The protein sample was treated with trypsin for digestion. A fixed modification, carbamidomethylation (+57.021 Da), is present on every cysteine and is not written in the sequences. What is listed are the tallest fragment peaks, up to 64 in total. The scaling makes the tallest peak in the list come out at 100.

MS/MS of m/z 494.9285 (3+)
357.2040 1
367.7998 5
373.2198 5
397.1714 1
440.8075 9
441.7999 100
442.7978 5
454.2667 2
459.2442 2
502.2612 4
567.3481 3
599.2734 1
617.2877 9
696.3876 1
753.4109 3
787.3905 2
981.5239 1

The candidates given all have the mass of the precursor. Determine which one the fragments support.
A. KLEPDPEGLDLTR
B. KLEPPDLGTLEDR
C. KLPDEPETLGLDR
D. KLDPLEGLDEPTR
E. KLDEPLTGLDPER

Choose D, KLDPLEGLDEPTR. Matches among the b and y ions: 0 for A, 0 for B, 1 for C, 9 for D and 2 for E.

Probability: 0.99
Fragment ions: 373.2198: y3, 502.2612: y4, 617.2877: y5, 787.3905: y7, 454.2667: b4, 567.3481: b5, 696.3876: b6, 753.4109: b7, 981.5239: b9, 599.2734: y5-H2O